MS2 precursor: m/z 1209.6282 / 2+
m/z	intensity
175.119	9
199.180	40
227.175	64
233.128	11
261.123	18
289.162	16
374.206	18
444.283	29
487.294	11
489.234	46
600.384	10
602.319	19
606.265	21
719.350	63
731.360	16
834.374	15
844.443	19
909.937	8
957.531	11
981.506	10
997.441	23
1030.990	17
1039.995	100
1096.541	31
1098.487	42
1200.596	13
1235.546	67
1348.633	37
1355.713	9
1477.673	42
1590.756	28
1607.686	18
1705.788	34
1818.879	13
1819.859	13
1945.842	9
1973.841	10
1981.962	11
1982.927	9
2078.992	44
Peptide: LILPYLDIELHTYDLGMENR (secure, 99%)
Monoisotopic mass: 2417.2301 Da; Backbone bonds with an ion: 15 of 19; Protein: Isocitrate dehydrogenase [NADP] (A0A7M7GAJ9); Taxon: Nasonia vitripennis; Measured neutral mass: 2417.242 Da
Fragment annotation:
175.119  y1
289.162  y2
606.265  y5
719.350  y6
834.374  y7
997.441  y8
1098.487  y9
1235.546  y10
1348.633  y11
1477.673  y12
1590.756  y13
1705.788  y14
1818.879  y15
909.937  y15²⁺
2078.992  y17
1039.995  y17²⁺
1096.541  y18²⁺
227.175  b2
1030.990  y17-H2O²⁺
199.180  a2
233.128  PY-CO internal
261.123  PY internal
374.206  LPY internal
487.294  ILPY internal
489.234  PYLD internal
602.319  PYLDI internal
731.360  PYLDIE internal

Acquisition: Sample source (organism): Nasonia vitripennis. Protein cleavage by trypsin. Acquisition instrument: Q Exactive HF.